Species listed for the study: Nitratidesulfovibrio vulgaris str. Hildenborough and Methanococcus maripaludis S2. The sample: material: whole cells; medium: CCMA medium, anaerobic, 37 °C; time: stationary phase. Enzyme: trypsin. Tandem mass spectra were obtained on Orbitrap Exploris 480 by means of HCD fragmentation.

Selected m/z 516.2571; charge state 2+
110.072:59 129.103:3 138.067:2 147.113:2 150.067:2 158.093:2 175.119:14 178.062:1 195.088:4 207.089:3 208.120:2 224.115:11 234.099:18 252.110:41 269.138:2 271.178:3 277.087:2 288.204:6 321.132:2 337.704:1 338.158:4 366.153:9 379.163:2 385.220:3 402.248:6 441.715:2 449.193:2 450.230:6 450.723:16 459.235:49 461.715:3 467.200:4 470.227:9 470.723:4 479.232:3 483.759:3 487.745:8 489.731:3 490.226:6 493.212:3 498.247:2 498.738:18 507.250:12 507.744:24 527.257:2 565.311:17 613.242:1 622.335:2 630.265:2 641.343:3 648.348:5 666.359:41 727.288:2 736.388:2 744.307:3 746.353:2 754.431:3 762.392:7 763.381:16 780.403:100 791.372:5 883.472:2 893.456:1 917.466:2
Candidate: GGHNTYNIR (99%)
Mods: none; Elemental formula: C43H66N16O14; Explained intensity: 81%; Bond coverage: 8 of 8; From protein: Pyruvate ferredoxin oxidoreductase, alpha subunit (porA, Q72BR5); Measured neutral mass: 1030.500 Da
Peak identities:
175.119  y1
288.204  y2
402.248  y3
565.311  y4
666.359  y5
780.403  y6
917.466  y7
459.235  y7(2+)
487.745  y8(2+)
252.110  b3
366.153  b4
467.200  b5
630.265  b6
744.307  b7
158.093  y1-NH3
271.178  y2-NH3
385.220  y3-NH3
648.348  y5-H2O
762.392  y6-H2O
763.381  y6-NH3
450.230  y7-H2O(2+)
450.723  y7-NH3(2+)
479.232  y8-NH3(2+)
449.193  b5-H2O
613.242  b6-NH3
727.288  b7-NH3
224.115  a3
338.158  a4
507.250  precursor-H2O(2+)
507.744  precursor-NH3(2+)
195.088  int(GH)
379.163  int(NTY)
110.072  H immonium